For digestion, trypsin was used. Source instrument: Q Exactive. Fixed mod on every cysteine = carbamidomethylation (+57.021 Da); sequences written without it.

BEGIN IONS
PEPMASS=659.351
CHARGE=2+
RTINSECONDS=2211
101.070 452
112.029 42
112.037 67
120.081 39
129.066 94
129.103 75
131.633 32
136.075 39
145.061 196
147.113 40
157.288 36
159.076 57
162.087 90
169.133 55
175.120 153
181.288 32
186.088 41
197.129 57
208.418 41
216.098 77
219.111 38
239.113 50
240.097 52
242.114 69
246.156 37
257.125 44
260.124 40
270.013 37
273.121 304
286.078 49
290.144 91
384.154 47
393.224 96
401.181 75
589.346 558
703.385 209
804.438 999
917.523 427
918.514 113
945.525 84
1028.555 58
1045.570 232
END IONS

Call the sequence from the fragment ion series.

The precursor at m/z 659.351 with charge 2+ has a neutral mass of 1316.687 Da.

Series: y; read from: C-terminus; start: water plus a proton (19.018):
y1 175.120: +156.102 = R
y2 246.156: +71.036 = A
y3 393.224: +147.068 = F
y5 589.346: +196.122 = a gap consistent with P + V
y6 703.385: +114.039 = N
y7 804.438: +101.053 = T
y8 917.523: +113.085 = L/I
y9 1045.570: +128.047 = Q
MH+ - last y ion: 272.12 = residues not identified by this step

b ions: N-terminus first, starting mass one proton (1.007):
b2 145.061: +144.054 = a gap consistent with G + S
b3 273.121: +128.060 = Q
b4 401.181: +128.060 = Q

Together the steps give [144.054 Da]QQLTN[196.122 Da]FAR, with each open stretch written as its mass. L is written for L/I.

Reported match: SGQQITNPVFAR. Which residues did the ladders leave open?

144.054 Da is SG, whose residues add up to 144.053.
196.122 Da is PV, whose residues add up to 196.121.
Whole peptide: calculated 1316.684 Da, measured 1316.687.

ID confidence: 99%
Explained peaks: 101.070 = imm(Q) | 120.081 = imm(F) | 145.061 = b2 | 169.133 = int PV-28 | 175.120 = y1 | 186.088 = int GQ | 197.129 = int PV | 216.098 = int TN | 219.111 = int FA | 246.156 = y2 | 257.125 = int QQ | 273.121 = b3 | 384.154 = b4-17 | 393.224 = y3 | 401.181 = b4 | 589.346 = y5 | 703.385 = y6 | 804.438 = y7 | 917.523 = y8 | 1028.555 = y9-17 | 1045.570 = y9